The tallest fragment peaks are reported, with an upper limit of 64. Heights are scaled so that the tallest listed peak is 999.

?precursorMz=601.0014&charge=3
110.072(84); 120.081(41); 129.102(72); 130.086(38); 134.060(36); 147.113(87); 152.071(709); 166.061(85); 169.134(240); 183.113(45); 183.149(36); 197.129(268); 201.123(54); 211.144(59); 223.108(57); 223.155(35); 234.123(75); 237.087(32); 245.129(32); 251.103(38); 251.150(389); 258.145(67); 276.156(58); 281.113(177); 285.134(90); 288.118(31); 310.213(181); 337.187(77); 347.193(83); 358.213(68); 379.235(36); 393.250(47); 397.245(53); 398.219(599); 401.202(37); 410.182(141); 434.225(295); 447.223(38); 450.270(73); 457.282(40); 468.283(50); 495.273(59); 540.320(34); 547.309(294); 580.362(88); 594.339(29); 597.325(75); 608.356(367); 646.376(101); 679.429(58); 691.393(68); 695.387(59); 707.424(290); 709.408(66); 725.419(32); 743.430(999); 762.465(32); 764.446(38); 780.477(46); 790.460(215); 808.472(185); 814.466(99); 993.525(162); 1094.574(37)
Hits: no peptide assigned
Observed mass: 1799.982 Da

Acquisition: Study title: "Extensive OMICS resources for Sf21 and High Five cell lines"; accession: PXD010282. Organisms in this study: Spodoptera frugiperda and Trichoplusia ni. Sample conditions: strain: Sf21; material: cells; extract: tryptic peptides, high pH reversed-phase prefractionated; method: MaxQuant Andromeda peak list, HCD FTMS. Digested with trypsin. Fragment peaks have been charge-reduced to 1+ wherever their charge could be determined.